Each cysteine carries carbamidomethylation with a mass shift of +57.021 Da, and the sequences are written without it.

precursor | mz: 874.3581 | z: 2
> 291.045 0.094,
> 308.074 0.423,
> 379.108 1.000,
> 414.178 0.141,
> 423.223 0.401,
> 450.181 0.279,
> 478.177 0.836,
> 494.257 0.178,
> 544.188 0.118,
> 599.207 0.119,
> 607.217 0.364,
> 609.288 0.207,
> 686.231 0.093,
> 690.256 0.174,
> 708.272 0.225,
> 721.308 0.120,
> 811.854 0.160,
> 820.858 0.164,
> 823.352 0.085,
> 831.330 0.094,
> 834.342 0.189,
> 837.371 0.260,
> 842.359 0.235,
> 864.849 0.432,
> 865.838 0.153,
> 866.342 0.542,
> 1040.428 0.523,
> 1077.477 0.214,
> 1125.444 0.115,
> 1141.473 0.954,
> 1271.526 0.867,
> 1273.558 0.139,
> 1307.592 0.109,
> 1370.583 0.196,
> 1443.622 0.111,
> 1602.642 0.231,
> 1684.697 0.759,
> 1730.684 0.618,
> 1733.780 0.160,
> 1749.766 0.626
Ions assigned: y3 +FEK = 423.223; y4 +A = 494.257; y9 = 1040.428; y10 +T = 1141.473; b2 +M[Oxidation]C = 308.074; b3 +A = 379.108; b4 +V = 478.177; b5 +E = 607.217; b6 +T = 708.272; b4-64 = 414.178; b6-18 = 690.256; a4 = 450.181; prec-17^2 = 865.838
Top hit: M[Oxidation]CAVETGM[Oxidation]NNNAFEK, very strong, 99%
Chemical formula: C69H110N20O27S3 | Error: +0.3 ppm | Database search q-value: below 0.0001 | Stretches of unproven order: M1-C2, G7-N11, F13-K15

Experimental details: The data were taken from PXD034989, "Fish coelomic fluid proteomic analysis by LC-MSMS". Protein cleavage by trypsin. The data come from timsTOF Pro.